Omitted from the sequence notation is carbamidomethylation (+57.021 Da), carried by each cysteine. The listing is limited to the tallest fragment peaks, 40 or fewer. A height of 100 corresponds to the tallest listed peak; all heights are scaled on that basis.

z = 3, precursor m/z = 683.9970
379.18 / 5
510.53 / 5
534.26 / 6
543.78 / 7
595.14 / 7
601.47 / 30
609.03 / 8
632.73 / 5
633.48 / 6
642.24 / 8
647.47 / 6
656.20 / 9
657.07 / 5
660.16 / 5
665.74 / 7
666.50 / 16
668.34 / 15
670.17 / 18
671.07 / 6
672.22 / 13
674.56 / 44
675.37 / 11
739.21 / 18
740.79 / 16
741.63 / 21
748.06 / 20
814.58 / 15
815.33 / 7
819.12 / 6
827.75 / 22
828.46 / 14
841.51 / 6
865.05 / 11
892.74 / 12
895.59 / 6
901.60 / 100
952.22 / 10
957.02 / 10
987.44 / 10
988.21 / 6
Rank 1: FTFCYDALHGVAGTYATR
Probability: 99%
Modifications: only the fixed ones; Calculated monoisotopic mass: 2048.9414 Da; Bond coverage: 9 of 17; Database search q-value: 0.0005; From protein: phosphoglucomutase (alpha-D-glucose-1,6-bisphosphate-dependent) (OSJNBb0033N16.5, A0A0P0W2Q2); Location: 223-240; Neutral mass: 2048.969 Da; Order not shown by the fragments: A7-H9, G10-V11, G13-R18
Explained peaks:
379.18 / 5 [?]
510.53 / 5 [?]
534.26 / 6 [?]
543.78 / 7 [?]
595.14 / 7 [?]
601.47 / 30 [y16+++]
609.03 / 8 [y12++]
632.73 / 5 [?]
633.48 / 6 [?]
642.24 / 8 [?]
647.47 / 6 [b11-H2O++]
656.20 / 9 [b11++]
657.07 / 5 [?]
660.16 / 5 [?]
665.74 / 7 [?]
666.50 / 16 [y13++]
668.34 / 15 [y6+]
670.17 / 18 [?]
671.07 / 6 [?]
672.22 / 13 [?]
674.56 / 44 [?]
675.37 / 11 [?]
739.21 / 18 [y7+ or y14-H2O++]
740.79 / 16 [?]
741.63 / 21 [?]
748.06 / 20 [y14++]
814.58 / 15 [?]
815.33 / 7 [?]
819.12 / 6 [?]
827.75 / 22 [y15++]
828.46 / 14 [?]
841.51 / 6 [?]
865.05 / 11 [?]
892.74 / 12 [?]
895.59 / 6 [y9+]
901.60 / 100 [y16++]
952.22 / 10 [y17++]
957.02 / 10 [?]
987.44 / 10 [?]
988.21 / 6 [?]

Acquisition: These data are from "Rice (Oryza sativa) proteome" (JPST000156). Material from Oryza sativa was analysed. Sample details: material: undifferentiated cultured cells; extract: tryptic digest; fraction: IEF fraction 5. The digestion used trypsin. The mass spectrometer used for acquisition was LTQ Orbitrap. Fragment tolerance: 0.5 m/z.